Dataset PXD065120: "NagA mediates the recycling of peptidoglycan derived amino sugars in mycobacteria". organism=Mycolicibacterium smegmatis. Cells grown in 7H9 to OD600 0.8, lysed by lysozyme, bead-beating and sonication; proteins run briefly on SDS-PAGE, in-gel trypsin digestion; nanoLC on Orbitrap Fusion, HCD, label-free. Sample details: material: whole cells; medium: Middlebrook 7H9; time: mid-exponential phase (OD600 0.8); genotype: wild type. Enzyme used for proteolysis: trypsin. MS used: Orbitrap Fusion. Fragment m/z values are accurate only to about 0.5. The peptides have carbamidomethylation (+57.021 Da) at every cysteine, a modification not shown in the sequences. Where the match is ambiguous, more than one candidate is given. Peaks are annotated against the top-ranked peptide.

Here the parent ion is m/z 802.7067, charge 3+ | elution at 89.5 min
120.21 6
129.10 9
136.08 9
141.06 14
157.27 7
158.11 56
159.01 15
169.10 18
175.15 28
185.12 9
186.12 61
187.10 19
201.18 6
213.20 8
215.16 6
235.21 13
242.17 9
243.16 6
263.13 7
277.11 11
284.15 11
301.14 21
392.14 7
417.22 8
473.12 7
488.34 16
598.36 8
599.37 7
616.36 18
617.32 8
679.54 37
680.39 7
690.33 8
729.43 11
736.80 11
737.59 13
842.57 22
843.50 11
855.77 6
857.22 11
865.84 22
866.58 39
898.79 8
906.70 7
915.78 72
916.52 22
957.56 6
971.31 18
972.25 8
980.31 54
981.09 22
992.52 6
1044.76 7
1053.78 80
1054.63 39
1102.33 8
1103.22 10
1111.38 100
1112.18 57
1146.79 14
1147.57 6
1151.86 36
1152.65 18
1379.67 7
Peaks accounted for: [(120.21, "imm F"), (158.11, "a2"), (169.10, "b2-NH3"), (175.15, "y1"), (186.12, "b2"), (284.15, "b3-NH3"), (301.14, "b3"), (417.22, "y3"), (488.34, "y4"), (598.36, "y5-H2O"), (616.36, "y5"), (617.32, "y5 M+1"), (679.54, "y11++"), (729.43, "y6"), (736.80, "y12++"), (842.57, "y7"), (843.50, "y7 M+1"), (865.84, "y14++"), (906.70, "y15-H2O++"), (915.78, "y15++"), (957.56, "y8"), (980.31, "y16++"), (1044.76, "y17-H2O++"), (1053.78, "y17++"), (1111.38, "y18++"), (1146.79, "y19++")]
Likeliest peptide: NADFEVEEDRDEDLLQALER
Confidence in the match: firm
Close rivals: n/a
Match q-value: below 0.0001
Species: Mycolicibacterium smegmatis
Measured neutral mass: 2405.098 Da